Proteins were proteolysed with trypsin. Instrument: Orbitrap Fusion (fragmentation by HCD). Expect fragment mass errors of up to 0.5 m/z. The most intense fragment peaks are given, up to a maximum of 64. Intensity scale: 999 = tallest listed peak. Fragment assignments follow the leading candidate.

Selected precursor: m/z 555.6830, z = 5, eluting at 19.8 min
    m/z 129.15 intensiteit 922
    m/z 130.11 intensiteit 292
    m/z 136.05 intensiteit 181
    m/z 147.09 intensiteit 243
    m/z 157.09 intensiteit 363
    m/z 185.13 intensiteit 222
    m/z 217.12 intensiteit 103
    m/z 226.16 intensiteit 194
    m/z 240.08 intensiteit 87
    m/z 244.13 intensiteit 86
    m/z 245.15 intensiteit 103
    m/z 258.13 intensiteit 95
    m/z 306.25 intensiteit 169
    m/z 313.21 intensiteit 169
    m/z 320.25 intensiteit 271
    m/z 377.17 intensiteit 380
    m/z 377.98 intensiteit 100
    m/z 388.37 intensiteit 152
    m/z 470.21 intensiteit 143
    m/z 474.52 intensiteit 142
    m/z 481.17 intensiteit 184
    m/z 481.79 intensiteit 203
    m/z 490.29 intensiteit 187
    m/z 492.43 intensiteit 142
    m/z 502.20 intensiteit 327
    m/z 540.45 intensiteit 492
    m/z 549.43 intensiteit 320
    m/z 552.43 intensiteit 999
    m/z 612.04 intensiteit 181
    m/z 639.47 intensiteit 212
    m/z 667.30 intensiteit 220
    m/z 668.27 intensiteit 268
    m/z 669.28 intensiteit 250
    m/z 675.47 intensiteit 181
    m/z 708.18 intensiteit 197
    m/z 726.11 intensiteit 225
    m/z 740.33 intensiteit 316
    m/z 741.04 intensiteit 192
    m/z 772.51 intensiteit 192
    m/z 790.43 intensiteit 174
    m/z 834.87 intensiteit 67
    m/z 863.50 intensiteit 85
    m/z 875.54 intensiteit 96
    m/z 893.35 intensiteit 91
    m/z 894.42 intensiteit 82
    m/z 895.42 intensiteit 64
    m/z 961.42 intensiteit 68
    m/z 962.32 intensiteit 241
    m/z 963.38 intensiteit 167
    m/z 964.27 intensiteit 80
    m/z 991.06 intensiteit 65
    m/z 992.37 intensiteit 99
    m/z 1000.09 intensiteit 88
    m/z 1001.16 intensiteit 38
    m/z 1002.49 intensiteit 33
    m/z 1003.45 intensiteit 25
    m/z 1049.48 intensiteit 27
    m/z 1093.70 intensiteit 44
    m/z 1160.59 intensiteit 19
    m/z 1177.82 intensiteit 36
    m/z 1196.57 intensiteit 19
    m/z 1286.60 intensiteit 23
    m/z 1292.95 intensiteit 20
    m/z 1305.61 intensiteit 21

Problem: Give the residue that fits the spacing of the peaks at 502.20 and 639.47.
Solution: Here the gap is 137.27, a match for histidine (H) with its residue mass of 137.06.

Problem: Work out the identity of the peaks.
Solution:
ion	m/z
y1 +K	147.09
y3 +IQ	388.37
y7	863.50
y8 +E	992.37
y9 +T	1093.70
y11++ +EL	668.27
y12++ +D	726.11
b6	502.20
b7 +H	639.47
b7++	320.25
b8++ +N	377.17
b9++ +W	470.21
b11++ +GT	549.43
b12 +V	1196.57
b19++	1000.09
b19+++	667.30
y2-NH3	258.13
y17-H2O++	1002.49
b19-H2O++	991.06
b24-H2O++	1305.61
a1 or y1-H2O	129.15
precursor-H2O^5	552.43
imm. Y	136.05

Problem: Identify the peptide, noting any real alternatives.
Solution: RGGSGSHNWGTVKDELTESPKYIQK
Chance of being right: 0.99

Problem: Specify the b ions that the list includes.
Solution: b6, b7, b8, b9, b11, b12 and b19.

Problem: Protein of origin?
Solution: SERPINE1 mRNA-binding protein 1 (Serbp1, Q9CY58), residues 216 to 240.

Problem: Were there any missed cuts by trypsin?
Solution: 3 (after R1, K13 and K21).